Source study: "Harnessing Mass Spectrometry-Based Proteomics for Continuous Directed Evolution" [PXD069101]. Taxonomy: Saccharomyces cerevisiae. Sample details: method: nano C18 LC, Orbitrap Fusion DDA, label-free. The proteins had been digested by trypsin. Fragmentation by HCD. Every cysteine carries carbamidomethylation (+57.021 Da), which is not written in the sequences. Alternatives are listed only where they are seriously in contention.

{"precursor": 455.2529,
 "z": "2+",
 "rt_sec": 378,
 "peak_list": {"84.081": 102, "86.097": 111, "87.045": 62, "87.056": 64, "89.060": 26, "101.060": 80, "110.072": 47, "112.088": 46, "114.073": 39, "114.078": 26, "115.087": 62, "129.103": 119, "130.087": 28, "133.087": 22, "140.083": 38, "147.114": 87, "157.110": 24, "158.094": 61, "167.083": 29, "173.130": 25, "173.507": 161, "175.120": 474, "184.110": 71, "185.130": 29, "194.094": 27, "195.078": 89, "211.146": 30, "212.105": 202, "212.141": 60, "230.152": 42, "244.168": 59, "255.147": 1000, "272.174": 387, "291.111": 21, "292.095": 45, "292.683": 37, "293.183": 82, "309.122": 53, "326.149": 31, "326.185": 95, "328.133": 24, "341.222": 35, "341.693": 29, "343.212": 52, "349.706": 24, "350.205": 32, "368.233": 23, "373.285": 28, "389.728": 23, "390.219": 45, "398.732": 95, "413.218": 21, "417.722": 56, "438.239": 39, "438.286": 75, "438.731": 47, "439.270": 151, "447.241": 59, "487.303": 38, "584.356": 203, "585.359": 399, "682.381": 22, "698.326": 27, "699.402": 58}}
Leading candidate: NPNPSKPR
Assignment confidence: fairly high
Alternative assignments: n/a
Modified residues: none
Elemental formula: C38H64N14O12
Precursor mass error: +9.3 ppm
Cleavages seen: 5 of 7
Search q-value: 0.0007
Measured neutral mass: 908.491 Da
Matched peaks: y(2)-NH3 = 255.147; y(1) = 175.120; y(2) = 272.174; y(5) = 584.356; b(2) = 212.105; imm(K-NH3) = 84.081; b(2)-NH3 = 195.078; a(2) = 184.110; a(1) = 87.056; y(1)-NH3 = 158.094; b(3)-NH3 = 309.122; imm(R-NH3) = 112.088; y(4) = 487.303; y(5)++ = 292.683; b(3) = 326.149; b(2)-H2O = 194.094; y(6)++ = 349.706; y(1)-H2O = 157.110